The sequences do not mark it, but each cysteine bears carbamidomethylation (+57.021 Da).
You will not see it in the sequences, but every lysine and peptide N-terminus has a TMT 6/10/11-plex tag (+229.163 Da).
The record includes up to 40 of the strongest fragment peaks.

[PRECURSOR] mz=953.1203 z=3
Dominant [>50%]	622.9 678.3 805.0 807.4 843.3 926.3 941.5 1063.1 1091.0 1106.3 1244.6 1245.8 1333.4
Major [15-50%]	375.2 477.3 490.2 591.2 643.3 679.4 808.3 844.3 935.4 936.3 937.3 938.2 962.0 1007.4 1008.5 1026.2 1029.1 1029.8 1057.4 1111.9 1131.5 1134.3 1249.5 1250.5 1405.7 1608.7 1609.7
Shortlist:
#1 WVQSICQICGFNQAEESTDSLR 99%
Chemical formula: C118[13C]4H190N33[15N]O41S2
Monoisotopic mass: 2856.3374 Da
Precursor mass error: +0.6 ppm
Share of listed intensity explained: 57%
Bonds covered: 12 of 21
Source protein: GRB2-associated-binding protein 2 (Gab2, Q9Z1S8)
Protein's organism: Mus musculus
Observed mass: 2856.339 Da
Stretches of unproven order: W1-Q3, S4-I5, C6-Q7, C9-F11, N12-Q13, S20-R22
Fragment ions:
b_13 2+: 926.3
y_7 or y_14 2+: 807.4
y_6: 678.3
b_8: 1244.6
b_5: 843.3
b_16 2+: 1091.0
b_11 2+: 805.0
y_8: 936.3
b_14 2+: 962.0
y_9: 1007.4
b_11: 1608.7
b_11 isotope: 1609.7
y_4: 490.2
y_11: 1249.5
y_8 isotope: 937.3
b_3: 643.3
b_17 2+: 1134.3
b_15 2+: 1026.2
b_7: 1131.5
y_6 isotope: 679.4
y_3: 375.2
b_5 isotope: 844.3
y_5: 591.2

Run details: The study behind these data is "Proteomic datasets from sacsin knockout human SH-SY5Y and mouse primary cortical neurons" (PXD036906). The biological source of the sample is Mus musculus. The proteins underwent trypsin digestion. Fragmentation was carried out by CID. Low-resolution MS/MS; allow 0.5 m/z on fragment masses.